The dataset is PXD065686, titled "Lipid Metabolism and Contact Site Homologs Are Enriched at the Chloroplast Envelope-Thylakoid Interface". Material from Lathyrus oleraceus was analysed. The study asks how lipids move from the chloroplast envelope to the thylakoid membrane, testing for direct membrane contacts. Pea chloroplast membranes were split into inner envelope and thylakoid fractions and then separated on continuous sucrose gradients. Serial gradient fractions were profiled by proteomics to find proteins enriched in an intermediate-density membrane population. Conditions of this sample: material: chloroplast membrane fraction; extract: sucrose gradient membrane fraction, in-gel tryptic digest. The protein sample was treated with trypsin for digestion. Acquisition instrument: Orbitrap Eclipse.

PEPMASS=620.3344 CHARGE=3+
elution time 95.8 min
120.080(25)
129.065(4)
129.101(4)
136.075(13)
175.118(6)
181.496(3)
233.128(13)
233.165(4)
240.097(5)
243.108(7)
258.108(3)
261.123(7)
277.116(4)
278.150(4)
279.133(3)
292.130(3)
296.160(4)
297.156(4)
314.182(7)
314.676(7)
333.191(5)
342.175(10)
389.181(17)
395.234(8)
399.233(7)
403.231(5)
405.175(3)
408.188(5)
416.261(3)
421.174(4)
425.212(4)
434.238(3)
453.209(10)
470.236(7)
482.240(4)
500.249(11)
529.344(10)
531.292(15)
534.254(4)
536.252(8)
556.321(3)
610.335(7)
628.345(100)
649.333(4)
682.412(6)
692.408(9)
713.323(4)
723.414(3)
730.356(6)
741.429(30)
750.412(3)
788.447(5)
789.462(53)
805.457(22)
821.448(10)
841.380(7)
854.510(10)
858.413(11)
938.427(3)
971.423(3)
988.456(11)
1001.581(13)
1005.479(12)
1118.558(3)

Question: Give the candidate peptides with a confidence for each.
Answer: AGNVQPYQFILPPTWK (99%)

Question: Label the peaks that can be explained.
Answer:
- 333.191: y(2)
- 434.238: y(3)
- 531.292: y(4)
- 628.345: y(5)
- 314.676: y(5)^2
- 741.429: y(6)
- 854.510: y(7)
- 1001.581: y(8)
- 129.065: b(2)
- 243.108: b(3)
- 342.175: b(4)
- 470.236: b(5)
- 730.356: b(7)
- 858.413: b(8)
- 1005.479: b(9)
- 1118.558: b(10)
- 129.101: y(1)-H2O
- 610.335: y(5)-H2O
- 723.414: y(6)-H2O
- 556.321: y(9)-H2O^2
- 750.412: y(12)-H2O^2
- 453.209: b(5)-NH3
- 713.323: b(7)-NH3
- 841.380: b(8)-NH3
- 988.456: b(9)-NH3
- 314.182: a(4)
- 233.128: internal PY-CO
- 261.123: internal PY
- 278.150: internal PPT-H2O
- 292.130: internal YQ
- 296.160: internal PPT
- 389.181: internal QPY
- 482.240: internal PPTW
- 536.252: internal PYQF
- 649.333: internal PYQFI
- 120.080: immonium F
- 136.075: immonium Y

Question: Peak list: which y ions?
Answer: y2, y3, y4, y5, y6, y7 and y8.

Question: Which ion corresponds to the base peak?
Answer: The signal at m/z 628.345 is annotated y(5): the last 5 residues (PPTWK), charge 1+.